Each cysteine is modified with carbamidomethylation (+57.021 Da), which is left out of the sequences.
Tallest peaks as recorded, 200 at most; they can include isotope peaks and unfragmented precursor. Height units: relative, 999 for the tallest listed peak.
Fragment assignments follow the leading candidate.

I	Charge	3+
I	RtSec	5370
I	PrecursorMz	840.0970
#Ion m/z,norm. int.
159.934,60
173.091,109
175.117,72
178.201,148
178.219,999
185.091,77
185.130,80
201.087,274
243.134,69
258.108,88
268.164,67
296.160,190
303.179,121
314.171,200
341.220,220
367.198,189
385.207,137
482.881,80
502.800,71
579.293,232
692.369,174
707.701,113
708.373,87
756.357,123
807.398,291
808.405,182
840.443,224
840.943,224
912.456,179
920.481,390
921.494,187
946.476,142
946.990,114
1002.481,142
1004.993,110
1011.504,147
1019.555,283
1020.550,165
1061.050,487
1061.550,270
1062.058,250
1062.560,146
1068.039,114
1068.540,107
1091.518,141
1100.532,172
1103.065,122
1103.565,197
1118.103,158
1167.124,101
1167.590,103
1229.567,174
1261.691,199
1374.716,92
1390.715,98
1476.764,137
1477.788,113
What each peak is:
ion	m/z
y1 +R	175.117
y2 +Q	303.179
y4 +FE	579.293
y5 +I	692.369
y6 +D	807.398
y7 +L	920.481
y8 +V	1019.555
y9 +K[GG]	1261.691
y11 +SQ	1476.764
y15 2+	946.476
y18 2+ +ALE	1103.065
b2 +EA	201.087
b3 +L	314.171
b4 +A	385.207
y16-NH3 2+	1002.481
b3-H2O	296.160
b4-H2O	367.198
a2	173.091
internal AL	185.130
internal LE	243.134
internal EQ	258.108
y6 M+1	808.405
y8 M+1	1020.550
y18 2+ M+1	1103.565
Best candidate: EALALEENATSQK[GG]VLDIFEQR
Assignment confidence: 99%
Modified residues: a diglycine remnant of ubiquitin on K13
Precursor mass error: -0.8 ppm
Explained intensity: 42%
Protein: Rho guanine nucleotide exchange factor 40 (ARHGEF40, Q8TER5)
Organism: Homo sapiens
Precursor neutral mass: 2517.269 Da

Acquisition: The sample comes from Homo sapiens. The sample: strain: HEK293T; material: cells; extract: K-ε-GG ubiquitin remnant peptide enrichment. Proteins were cut into peptides with trypsin. Instrument: Orbitrap Fusion Lumos (fragmentation by HCD).